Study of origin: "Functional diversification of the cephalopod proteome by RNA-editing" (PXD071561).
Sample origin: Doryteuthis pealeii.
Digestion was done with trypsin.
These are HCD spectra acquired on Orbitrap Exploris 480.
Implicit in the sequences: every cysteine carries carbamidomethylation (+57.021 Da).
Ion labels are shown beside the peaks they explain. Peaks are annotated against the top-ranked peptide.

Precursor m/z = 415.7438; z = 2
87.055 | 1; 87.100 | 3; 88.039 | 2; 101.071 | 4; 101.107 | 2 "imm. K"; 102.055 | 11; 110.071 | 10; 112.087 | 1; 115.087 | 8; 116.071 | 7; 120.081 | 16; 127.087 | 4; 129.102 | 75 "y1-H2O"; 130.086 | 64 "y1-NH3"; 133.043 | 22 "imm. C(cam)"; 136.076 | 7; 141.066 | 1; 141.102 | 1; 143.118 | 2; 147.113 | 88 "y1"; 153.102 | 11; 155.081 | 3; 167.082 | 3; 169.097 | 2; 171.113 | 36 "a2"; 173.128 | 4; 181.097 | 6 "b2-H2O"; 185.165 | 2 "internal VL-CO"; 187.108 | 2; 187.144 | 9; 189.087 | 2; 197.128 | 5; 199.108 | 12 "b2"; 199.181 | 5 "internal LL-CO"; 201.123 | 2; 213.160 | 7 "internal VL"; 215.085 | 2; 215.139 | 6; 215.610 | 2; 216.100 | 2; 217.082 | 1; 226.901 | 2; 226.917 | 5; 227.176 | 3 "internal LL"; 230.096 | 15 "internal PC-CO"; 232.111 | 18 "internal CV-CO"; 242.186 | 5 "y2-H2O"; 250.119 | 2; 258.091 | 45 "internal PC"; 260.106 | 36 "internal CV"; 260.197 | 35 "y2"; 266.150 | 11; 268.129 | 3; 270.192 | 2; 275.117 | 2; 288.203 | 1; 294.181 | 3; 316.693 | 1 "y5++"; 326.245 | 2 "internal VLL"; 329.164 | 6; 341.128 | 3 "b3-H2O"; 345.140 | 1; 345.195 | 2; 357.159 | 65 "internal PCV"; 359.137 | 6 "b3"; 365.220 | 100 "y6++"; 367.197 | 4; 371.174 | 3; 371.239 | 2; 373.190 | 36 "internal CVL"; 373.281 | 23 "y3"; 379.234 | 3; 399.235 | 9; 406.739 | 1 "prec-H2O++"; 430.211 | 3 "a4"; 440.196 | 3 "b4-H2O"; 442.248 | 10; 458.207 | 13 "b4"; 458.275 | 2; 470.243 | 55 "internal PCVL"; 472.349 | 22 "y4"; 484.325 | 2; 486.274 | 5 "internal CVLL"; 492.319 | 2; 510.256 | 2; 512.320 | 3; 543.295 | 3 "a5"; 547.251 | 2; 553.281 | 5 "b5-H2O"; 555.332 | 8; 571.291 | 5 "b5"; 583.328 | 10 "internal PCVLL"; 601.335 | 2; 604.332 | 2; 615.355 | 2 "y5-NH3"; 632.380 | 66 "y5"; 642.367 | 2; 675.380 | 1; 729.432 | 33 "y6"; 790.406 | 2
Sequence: TPCVLLK (confident, 99%)
PTMs: only the fixed ones | Intensity explained: 80% | Bonds covered: 6 of 6